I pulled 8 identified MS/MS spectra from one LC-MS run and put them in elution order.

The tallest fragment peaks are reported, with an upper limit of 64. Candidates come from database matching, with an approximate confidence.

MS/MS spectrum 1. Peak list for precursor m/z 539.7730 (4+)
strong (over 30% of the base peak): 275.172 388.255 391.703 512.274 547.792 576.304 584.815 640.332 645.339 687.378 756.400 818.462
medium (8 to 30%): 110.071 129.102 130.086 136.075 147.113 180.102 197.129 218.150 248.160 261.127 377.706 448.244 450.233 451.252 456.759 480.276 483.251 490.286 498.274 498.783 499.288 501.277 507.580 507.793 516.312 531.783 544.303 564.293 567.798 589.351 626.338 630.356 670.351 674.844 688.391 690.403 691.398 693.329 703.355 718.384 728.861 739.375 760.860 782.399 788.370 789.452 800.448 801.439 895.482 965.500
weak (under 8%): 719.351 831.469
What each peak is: y1 147.113; y2 248.160; y18+++ 670.351; b5 645.339; b6 782.399; b6++ 391.703; b7 895.482; b7++ 448.244; b8++ 512.274; b9++ 547.792; b10++ 576.304; b11++ 640.332; y1-H2O 129.102; y1-NH3 130.086; imm. H 110.071
Sequence: M[+15.9949]REIVHIQAGQC[+57.0215]GNQIGTK
Confidence: 99%
Mods: oxidation on M1 and carbamidomethylation on C12 | Error: +0.1 ppm | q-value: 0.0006

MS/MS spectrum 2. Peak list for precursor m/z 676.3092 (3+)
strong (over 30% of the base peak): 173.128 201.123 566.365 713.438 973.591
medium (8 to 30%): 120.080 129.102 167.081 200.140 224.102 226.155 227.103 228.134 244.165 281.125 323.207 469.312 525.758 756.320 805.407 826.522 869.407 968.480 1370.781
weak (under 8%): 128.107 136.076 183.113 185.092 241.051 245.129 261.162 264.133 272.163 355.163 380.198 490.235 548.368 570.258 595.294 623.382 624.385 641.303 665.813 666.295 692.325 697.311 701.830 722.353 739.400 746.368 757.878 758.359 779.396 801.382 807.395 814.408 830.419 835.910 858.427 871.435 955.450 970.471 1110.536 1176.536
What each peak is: y4 570.258; y5 641.303; y6 756.320; y7 869.407; y8 968.480; y11++ 665.813; b2 228.134; b6 697.311; y1-H2O 129.102; y6-CH4SO 692.325; y7-CH4SO 805.407; a2 200.140; imm. F 120.080
Sequence: NLDPEQM[+15.9949]SQVLDAM[+15.9949]FEK
Confidence: 90%
Mods: oxidation on M7 and oxidation on M14 | Error: +1.7 ppm | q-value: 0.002

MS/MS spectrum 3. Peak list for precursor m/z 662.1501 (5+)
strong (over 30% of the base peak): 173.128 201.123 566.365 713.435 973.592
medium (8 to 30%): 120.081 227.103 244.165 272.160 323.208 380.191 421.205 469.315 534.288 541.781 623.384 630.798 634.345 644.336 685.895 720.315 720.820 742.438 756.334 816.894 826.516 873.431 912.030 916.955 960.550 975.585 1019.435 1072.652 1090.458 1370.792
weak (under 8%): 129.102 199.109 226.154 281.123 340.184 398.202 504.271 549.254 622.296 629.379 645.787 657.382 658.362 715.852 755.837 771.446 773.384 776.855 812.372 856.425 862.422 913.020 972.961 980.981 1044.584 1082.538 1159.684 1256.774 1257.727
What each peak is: y2 244.165; y4 469.315; y5 566.365; y6 713.435; y7 826.516; y8 973.592; y9 1072.652; y10 1159.684; y12++ 657.382; y13 1370.792; y13++ 685.895; y14++ 742.438; y17++ 912.030; y18++ 960.550; b2 201.123; b3 272.160; b12++ 645.787; y1-H2O 129.102; y2-H2O 226.154; a2 173.128; internal PT 199.109; internal PE 227.103; internal PPK 323.208; internal PEL 340.184; internal PPPE 421.205; internal PPPEL 534.288; imm. F 120.081
Sequence: TVAPSTC[+57.0215]SKPTC[+57.0215]PPPELLGGPSVFIFPPKPK
Confidence: 99%
Mods: carbamidomethylation on C7 and carbamidomethylation on C12 | Error: -1.5 ppm | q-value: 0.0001

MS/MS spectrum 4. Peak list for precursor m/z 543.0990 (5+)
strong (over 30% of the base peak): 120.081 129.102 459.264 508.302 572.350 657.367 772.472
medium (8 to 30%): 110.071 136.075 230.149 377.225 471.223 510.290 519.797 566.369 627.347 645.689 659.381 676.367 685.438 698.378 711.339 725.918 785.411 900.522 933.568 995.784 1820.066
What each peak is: y4 459.264; y5 572.350; y6 685.438; y7 772.472; y8 900.522; y12++ 676.367; y13++ 725.918; y17+++ 645.689; y19+++ 698.378; b9-H2O++ 510.290; internal TK 230.149; imm. H 110.071; imm. F 120.081
Sequence: ITKFESAFLSHVVSQHQSLLGNIR
Confidence: 90%
Mods: none | Error: +1.2 ppm | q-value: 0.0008

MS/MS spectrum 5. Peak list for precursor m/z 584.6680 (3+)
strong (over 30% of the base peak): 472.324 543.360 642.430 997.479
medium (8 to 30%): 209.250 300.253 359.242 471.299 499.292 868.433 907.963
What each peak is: y3 359.242; y4 472.324; y5 543.360; y6 642.430; b8 868.433; b9 997.479
Sequence: LPIVNESDELVAIIAR
Confidence: 90%
Mods: none | Error: -0.4 ppm | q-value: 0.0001

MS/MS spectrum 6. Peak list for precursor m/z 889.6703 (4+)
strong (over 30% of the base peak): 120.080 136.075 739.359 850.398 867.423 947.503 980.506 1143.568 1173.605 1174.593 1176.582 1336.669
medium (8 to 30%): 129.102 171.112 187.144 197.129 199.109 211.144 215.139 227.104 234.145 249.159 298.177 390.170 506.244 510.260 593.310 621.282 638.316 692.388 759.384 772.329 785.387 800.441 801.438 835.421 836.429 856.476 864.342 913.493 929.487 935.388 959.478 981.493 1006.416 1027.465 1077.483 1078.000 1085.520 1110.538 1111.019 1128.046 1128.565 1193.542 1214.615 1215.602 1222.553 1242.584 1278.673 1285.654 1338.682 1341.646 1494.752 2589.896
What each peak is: y2 234.145; y4 510.260; y5 638.316; y6 739.359; y7 867.423; y8 980.506; y9 1143.568; y10 1214.615; y11 1285.654; b7 800.441; b8 947.503; b10 1173.605; b11 1336.669; y1-H2O 129.102; y5-NH3 621.282; y7-NH3 850.398; y12-H2O 1338.682; b2-NH3 199.109; b8-H2O 929.487; internal LT-CO 187.144; internal LT-H2O 197.129; internal PL 211.144; internal LT 215.139; internal PE 227.104; internal SPL 298.177; internal PEY 390.170; imm. F 120.080; imm. Y 136.075
Sequence: KSPLTIC[+57.0215]FPEYPGSNTYEDAAAYIQTQFESK
Confidence: 90%
Mods: carbamidomethylation on C7 | Error: -0.9 ppm | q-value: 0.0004

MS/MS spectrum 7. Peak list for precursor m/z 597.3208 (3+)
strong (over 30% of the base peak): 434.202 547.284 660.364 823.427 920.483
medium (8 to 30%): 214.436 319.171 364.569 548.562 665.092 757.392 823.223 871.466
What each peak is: y3 319.171; y4 434.202; y5 547.284; y6 660.364; y7 823.427; y8 920.483; b7 757.392
Sequence: LGLDFPNLPYLIDGSR
Confidence: 90%
Mods: none | Error: -0.3 ppm | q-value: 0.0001

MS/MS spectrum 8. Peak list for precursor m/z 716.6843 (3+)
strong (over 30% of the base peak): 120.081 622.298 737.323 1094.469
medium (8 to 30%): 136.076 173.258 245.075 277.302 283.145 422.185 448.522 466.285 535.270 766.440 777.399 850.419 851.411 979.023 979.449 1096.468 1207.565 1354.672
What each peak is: y3 422.185; y4 535.270; y5 622.298; y6 737.323; y7 850.419; y8 979.449; y9 1094.469; y10 1207.565; a2 283.145; internal DE 245.075; imm. F 120.081; imm. Y 136.076
Sequence: FYAPTTIFIDEIDSIC[+57.0215]SR
Confidence: 90%
Mods: carbamidomethylation on C16 | Error: +3.1 ppm | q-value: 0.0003

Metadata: Sample: Rattus norvegicus. DSG-crosslinked tissue lysates immunoprecipitated (anti-Arc antibody or nanobody), SDS-PAGE, Coomassie-stained bands excised, in-gel trypsin digest; nanoLC C18 with Exploris 480, FAIMS (CV -45/-65 V), DDA. Digestion was done with trypsin. Instrument used: Orbitrap Exploris 480. Fragmentation used: HCD.